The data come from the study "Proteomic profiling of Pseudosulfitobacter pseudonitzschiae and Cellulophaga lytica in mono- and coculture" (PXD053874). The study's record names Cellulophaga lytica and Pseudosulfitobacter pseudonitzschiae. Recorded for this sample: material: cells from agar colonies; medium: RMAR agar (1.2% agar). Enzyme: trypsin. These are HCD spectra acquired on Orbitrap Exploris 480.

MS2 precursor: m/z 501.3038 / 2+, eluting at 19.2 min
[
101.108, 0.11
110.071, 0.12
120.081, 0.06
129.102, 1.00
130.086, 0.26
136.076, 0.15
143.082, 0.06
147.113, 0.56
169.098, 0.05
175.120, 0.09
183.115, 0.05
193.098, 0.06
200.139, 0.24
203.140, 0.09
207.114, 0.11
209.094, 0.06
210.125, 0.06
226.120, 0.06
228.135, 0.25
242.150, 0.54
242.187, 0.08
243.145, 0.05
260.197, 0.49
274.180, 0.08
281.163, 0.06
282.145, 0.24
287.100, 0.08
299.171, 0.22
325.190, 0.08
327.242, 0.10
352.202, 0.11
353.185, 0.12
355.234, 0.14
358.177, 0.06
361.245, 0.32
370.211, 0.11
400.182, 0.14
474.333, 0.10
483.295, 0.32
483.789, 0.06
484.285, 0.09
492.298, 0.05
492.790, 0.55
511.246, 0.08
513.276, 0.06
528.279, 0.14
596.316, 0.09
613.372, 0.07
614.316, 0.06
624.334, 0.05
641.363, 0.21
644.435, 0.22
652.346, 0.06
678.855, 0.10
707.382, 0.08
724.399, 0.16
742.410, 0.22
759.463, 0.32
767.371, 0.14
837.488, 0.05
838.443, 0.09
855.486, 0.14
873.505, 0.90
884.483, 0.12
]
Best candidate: KNDGLITLK [high]
PTMs: none
Chemical formula: C44H80N12O14
Monoisotopic mass: 1000.5917 Da
Mass error: +1.3 ppm
Matched intensity: 56%
Bond coverage: 7 of 8
Taxon: Cellulophaga lytica
Residues whose order the peaks leave open: G4-L5
Fragment matches:
[
101.108, 0.11 "a1"
110.071, 0.12 "n/a"
120.081, 0.06 "n/a"
129.102, 1.00 "y1-H2O"
130.086, 0.26 "y1-NH3"
136.076, 0.15 "n/a"
143.082, 0.06 "n/a"
147.113, 0.56 "y1"
169.098, 0.05 "n/a"
175.120, 0.09 "n/a"
183.115, 0.05 "n/a"
193.098, 0.06 "n/a"
200.139, 0.24 "n/a"
203.140, 0.09 "n/a"
207.114, 0.11 "n/a"
209.094, 0.06 "n/a"
210.125, 0.06 "n/a"
226.120, 0.06 "b2-NH3"
228.135, 0.25 "n/a"
242.150, 0.54 "n/a"
242.187, 0.08 "y2-H2O"
243.145, 0.05 "b2"
260.197, 0.49 "y2"
274.180, 0.08 "n/a"
281.163, 0.06 "n/a"
282.145, 0.24 "n/a"
287.100, 0.08 "int NDG"
299.171, 0.22 "n/a"
325.190, 0.08 "n/a"
327.242, 0.10 "n/a"
352.202, 0.11 "n/a"
353.185, 0.12 "n/a"
355.234, 0.14 "n/a"
358.177, 0.06 "n/a"
361.245, 0.32 "y3"
370.211, 0.11 "n/a"
400.182, 0.14 "int NDGL"
474.333, 0.10 "y4"
483.295, 0.32 "n/a"
483.789, 0.06 "n/a"
484.285, 0.09 "n/a"
492.298, 0.05 "parent-H2O++"
492.790, 0.55 "parent-NH3++"
511.246, 0.08 "n/a"
513.276, 0.06 "n/a"
528.279, 0.14 "b5"
596.316, 0.09 "n/a"
613.372, 0.07 "n/a"
614.316, 0.06 "n/a"
624.334, 0.05 "b6-NH3"
641.363, 0.21 "b6"
644.435, 0.22 "y6"
652.346, 0.06 "n/a"
678.855, 0.10 "n/a"
707.382, 0.08 "n/a"
724.399, 0.16 "b7-H2O"
742.410, 0.22 "b7"
759.463, 0.32 "y7"
767.371, 0.14 "n/a"
837.488, 0.05 "b8-H2O"
838.443, 0.09 "n/a"
855.486, 0.14 "n/a"
873.505, 0.90 "y8"
884.483, 0.12 "n/a"
]